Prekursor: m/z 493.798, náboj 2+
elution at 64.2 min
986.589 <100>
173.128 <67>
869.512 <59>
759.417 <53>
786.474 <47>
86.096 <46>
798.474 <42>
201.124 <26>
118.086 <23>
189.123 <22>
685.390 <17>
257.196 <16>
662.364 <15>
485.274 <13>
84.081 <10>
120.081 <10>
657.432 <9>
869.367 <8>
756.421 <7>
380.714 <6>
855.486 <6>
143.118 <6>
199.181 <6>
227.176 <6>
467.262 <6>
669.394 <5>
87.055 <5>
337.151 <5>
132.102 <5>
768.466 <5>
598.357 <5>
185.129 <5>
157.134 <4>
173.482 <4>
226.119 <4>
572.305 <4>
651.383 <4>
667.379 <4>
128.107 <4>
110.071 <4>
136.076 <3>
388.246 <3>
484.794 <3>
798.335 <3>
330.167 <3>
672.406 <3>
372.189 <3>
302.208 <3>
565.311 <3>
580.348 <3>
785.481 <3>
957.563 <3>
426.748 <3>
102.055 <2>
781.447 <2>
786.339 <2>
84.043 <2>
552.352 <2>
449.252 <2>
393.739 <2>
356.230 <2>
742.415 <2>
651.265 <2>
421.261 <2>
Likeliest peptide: SLENKILAV
Conf.: high
PTMs: none; Formula: C44H79N11O14; Bond coverage: 6 of 8; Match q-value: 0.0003; Protein match: Regulator of MON1-CCZ1 complex (RMC1, Q96DM3); Species: Homo sapiens; Precursor neutral mass: 985.581 Da; Order not shown by the fragments: S1-L2, N4-K5
What each peak is:
84.043  imm(E-H2O)
84.081  imm(K-NH3)
86.096  imm(L/I)
87.055  imm(N)
102.055  imm(E)
118.086  y1
157.134  LA-CO internal
173.128  a2
185.129  LA internal
189.123  y2
199.181  IL-CO internal
201.124  b2
227.176  IL internal
302.208  y3
330.167  b3
356.230  NKI internal
372.189  ENK internal
393.739  y7 2+
426.748  b8-NH3 2+
484.794  prec-H2O 2+
485.274  LENK internal
572.305  b5
657.432  y6
667.379  b6-H2O
685.390  b6
768.466  y7-H2O
781.447  b7-NH3
786.474  y7
798.474  b7
869.512  b8
986.589  prec

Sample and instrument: Species of origin: Homo sapiens. Conditions of this sample: run type: fraction series; strain: SK-N-MC expressing HLA-A*02:01; material: cells; health: Ewing sarcoma; treatment: untreated; extract: HLA class I peptides (bb7.2 immunoprecipitation); fraction: 3. The peptides were not produced by a protease digestion step. Instrument used: Orbitrap Fusion.